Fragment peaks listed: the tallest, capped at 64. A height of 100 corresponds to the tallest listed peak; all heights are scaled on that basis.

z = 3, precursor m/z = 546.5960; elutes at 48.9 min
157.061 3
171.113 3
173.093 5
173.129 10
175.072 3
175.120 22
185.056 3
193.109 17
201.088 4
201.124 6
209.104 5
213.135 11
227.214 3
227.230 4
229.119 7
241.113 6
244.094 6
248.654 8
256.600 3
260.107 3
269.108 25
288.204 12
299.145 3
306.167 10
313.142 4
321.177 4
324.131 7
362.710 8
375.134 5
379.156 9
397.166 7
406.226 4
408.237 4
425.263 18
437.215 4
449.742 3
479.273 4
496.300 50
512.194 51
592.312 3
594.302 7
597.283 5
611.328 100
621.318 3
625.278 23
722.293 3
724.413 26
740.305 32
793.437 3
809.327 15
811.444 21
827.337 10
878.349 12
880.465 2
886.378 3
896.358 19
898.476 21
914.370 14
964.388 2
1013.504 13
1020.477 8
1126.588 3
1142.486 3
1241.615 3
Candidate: HMQDLDSSIDAHIR
ID confidence: 99%
Mods: none
Formula: C67H108N22O24S
Monoisotopic mass: 1636.7628 Da
Cleavages seen: 12 of 13
Taxon: Danio rerio
Fragment assignments:
y1 175.120
y2 288.204
y3 425.263
y3²⁺ 213.135
y4 496.300
y4²⁺ 248.654
y5 611.328
y5²⁺ 306.167
y6 724.413
y6²⁺ 362.710
y7 811.444
y7²⁺ 406.226
y8 898.476
y8²⁺ 449.742
y9 1013.504
y10 1126.588
y11 1241.615
b2 269.108
b3 397.166
b4 512.194
b4²⁺ 256.600
b5 625.278
b5²⁺ 313.142
b6 740.305
b7 827.337
b8 914.370
b10 1142.486
y3-NH3 408.237
y4-NH3 479.273
y5-NH3 594.302
y7-H2O 793.437
y8-H2O 880.465
b3-H2O 379.156
b6-H2O 722.293
b7-H2O 809.327
b8-H2O 896.358
a2 241.113
a5 597.283
a8 886.378
SS-H2O internal 157.061
SI-CO internal 173.129
SS internal 175.072
SI internal 201.124
AH internal 209.104
DL internal 229.119
QD internal 244.094
MQ internal 260.107
DAH internal 324.131
MQD internal 375.134
IDAH internal 437.215

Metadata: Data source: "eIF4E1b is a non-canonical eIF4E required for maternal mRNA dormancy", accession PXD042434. The sample material stems from Danio rerio. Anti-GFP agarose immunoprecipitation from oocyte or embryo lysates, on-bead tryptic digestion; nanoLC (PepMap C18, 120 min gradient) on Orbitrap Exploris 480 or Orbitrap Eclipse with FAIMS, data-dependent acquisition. Proteins were subjected to digestion with trypsin. Dissociation method: HCD.